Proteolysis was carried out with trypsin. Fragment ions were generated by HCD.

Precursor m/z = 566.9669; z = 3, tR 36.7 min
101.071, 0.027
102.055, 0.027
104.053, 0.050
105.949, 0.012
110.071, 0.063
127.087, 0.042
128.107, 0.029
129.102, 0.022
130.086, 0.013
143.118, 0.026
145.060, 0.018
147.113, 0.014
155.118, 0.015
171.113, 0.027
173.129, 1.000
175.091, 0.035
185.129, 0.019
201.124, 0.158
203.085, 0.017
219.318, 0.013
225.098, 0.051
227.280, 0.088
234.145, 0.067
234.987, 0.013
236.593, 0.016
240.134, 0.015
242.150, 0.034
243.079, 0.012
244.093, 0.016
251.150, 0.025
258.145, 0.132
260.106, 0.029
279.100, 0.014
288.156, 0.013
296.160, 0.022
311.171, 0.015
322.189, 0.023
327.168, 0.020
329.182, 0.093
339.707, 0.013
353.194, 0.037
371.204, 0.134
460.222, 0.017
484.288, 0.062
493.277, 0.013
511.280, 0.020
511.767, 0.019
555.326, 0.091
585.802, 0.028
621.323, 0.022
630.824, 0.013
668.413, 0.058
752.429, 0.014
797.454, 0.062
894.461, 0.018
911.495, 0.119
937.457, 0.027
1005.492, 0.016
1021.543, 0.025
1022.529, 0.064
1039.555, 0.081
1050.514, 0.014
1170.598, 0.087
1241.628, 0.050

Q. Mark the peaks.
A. y1 +K at 147.113, y2 +S at 234.145, y3 +H at 371.204, y4 +L at 484.288, y5 +A at 555.326, y6 +L at 668.413, y7 +E at 797.454, y8 +N at 911.495, y9 +Q at 1039.555, y10 +M at 1170.598, y10^2+ at 585.802, y11 +A at 1241.628, y11^2+ at 621.323, b2 +SL at 201.124, b3 +S at 288.156, y1-H2O at 129.102, y1-NH3 at 130.086, y3-H2O at 353.194, y8-NH3 at 894.461, y9-H2O at 1021.543, y9-NH3 at 1022.529, y9-NH3^2+ at 511.767, b4-H2O at 327.168, a2 at 173.129, int(GL-CO) at 143.118, int(SG) at 145.060, int(GL) at 171.113, int(AM-CO) at 175.091, int(LA) at 185.129, int(AM) at 203.085, int(HS) at 225.098, int(LSG-H2O) at 240.134, int(GLA) at 242.150, int(NE) at 244.093, int(LH) at 251.150, int(LSG) at 258.145, int(MQ) at 260.106, int(ALH) at 322.189, int(SGLA) at 329.182, immonium Q at 101.071, immonium E at 102.055, immonium M at 104.053, immonium H at 110.071

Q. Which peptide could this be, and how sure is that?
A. SLSGLAMQNELALHSK - almost certain

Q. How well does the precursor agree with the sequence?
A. The theoretical value, m/z 566.9663, yields a relative error of +1.1 ppm.

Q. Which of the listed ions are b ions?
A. b2 and b3.

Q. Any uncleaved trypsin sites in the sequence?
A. No site was missed.